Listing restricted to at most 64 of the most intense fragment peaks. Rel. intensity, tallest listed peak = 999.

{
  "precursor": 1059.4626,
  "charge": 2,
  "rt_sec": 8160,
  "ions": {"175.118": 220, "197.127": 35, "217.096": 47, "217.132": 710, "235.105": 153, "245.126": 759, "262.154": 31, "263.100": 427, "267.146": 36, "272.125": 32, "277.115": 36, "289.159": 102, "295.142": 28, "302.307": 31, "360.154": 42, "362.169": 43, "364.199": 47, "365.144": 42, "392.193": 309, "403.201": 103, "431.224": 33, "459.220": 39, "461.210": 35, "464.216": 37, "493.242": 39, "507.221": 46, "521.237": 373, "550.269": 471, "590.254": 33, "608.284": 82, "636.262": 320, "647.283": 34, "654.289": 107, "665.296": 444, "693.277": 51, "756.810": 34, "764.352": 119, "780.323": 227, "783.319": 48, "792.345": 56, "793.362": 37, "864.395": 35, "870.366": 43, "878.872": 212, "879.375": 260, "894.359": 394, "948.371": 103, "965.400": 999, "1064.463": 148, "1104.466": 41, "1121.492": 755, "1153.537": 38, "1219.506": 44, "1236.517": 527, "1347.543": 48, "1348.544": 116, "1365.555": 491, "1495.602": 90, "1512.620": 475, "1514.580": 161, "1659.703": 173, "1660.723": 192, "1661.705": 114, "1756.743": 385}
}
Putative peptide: no peptide assigned

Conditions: Proteins were cut into peptides with trypsin. The peptides were measured on Q Exactive.